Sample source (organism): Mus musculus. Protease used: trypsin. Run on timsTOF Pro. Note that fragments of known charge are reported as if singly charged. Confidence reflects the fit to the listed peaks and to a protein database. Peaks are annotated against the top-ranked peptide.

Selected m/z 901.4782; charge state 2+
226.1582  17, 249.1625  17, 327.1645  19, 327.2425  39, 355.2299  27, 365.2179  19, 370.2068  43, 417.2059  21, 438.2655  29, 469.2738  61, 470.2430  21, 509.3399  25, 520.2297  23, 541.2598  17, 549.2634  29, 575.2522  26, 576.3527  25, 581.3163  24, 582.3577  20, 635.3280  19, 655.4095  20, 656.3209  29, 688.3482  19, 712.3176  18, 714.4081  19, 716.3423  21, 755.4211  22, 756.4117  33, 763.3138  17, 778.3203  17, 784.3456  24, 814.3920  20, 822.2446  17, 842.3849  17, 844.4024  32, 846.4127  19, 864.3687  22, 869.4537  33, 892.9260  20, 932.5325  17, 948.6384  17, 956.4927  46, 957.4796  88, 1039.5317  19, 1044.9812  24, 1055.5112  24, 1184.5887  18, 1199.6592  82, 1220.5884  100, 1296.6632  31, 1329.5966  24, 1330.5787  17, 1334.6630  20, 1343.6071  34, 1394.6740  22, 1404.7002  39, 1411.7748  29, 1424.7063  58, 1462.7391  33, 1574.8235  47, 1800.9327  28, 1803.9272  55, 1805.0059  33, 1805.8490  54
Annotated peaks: internal-IGAL (355.2299), internal-QIGA (370.2068), b5 (469.2738), b6 (582.3577), y6 (755.4211), y7 (869.4537), y8 (956.4927), b11 (1184.5887), y10 (1220.5884), y12 (1404.7002), y14 (1574.8235)
Sequence: VQIGALTYSNHPEILF
Reliability: 0.99
Not ruled out: n/a
Calculated mass: 1800.9410 Da | Mass error: +0.5 ppm | Bonds covered: 8 of 15 | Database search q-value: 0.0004 | Source protein: Collagen alpha-5(VI) chain (Col6a5, A6H584) | Taxon: Mus musculus | Specificity: one end was not made by the enzyme | Order not shown by the fragments: V1-Q2, I3-G4, T7-Y8, P12-F16